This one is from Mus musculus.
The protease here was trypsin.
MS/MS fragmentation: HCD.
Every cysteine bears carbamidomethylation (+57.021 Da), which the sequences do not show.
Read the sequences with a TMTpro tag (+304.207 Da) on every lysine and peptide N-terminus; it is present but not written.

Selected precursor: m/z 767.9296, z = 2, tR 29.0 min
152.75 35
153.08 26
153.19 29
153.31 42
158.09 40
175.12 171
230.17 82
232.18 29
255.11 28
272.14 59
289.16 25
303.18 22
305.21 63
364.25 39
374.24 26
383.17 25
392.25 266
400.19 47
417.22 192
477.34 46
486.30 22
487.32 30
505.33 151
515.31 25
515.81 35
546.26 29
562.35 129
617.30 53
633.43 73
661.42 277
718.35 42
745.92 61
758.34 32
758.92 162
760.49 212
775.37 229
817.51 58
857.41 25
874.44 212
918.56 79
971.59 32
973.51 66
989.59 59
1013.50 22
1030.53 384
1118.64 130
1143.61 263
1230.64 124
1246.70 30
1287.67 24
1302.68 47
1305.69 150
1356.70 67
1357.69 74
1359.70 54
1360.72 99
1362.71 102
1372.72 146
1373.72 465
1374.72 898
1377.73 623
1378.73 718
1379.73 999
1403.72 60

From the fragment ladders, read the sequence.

Precursor m/z 767.9296, charge 2+, neutral mass 1533.845 Da.

Series: y; read from: C-terminus; start: water plus a proton (19.018):
y1 175.12: +156.10 = R
y2 289.16: +114.04 = N
y3 417.22: +128.06 = Q
y4 546.26: +129.04 = E
y5 617.30: +71.04 = A
y6 718.35: +101.05 = T
y7 775.37: +57.02 = G
y8 874.44: +99.07 = V
y9 973.51: +99.07 = V
y10 1030.53: +57.02 = G
y11 1143.61: +113.08 = L/I
Last y -> MH+ (whole peptide): 391.24 = S with the terminal +304.21

b-ion ladder, read starting at the N-terminus, from a single proton (1.007):
b1 392.25: +391.24 = S with the terminal +304.21
b2 505.33: +113.08 = L/I
b3 562.35: +57.02 = G
b4 661.42: +99.07 = V
b5 760.49: +99.07 = V
b6 817.51: +57.02 = G
b7 918.56: +101.05 = T
b8 989.59: +71.03 = A
b9 1118.64: +129.05 = E
b10 1246.70: +128.06 = Q
Gap between the last b ion and the whole peptide (MH+, less water): 270.14 = a gap that could be N + R

The spectrum matches SIGVVGTAEQNR, whose calculated mass is 1533.844 Da. The masses do not tell L from I, so that choice is not read from the ladders.

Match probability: 99%
Identified fragments:
1030.53  y_10
661.42  b_4
392.25  b_1
1143.61  y_11
775.37  y_7
760.49  b_5
874.44  y_8
417.22  y_3
175.12  y_1
758.92  parent-H2O++
505.33  b_2
1118.64  b_9
562.35  b_3
918.56  b_7
633.43  a_4
973.51  y_9
305.21  whole tag
989.59  b_8
272.14  y_2-NH3
817.51  b_6
617.30  y_5
400.19  y_3-NH3
477.34  a_2
718.35  y_6
158.09  y_1-NH3
364.25  a_1
758.34  y_7-NH3
971.59  b_8-H2O
1246.70  b_10
487.32  b_2-H2O
546.26  y_4
289.16  y_2
857.41  y_8-NH3
1013.50  y_10-NH3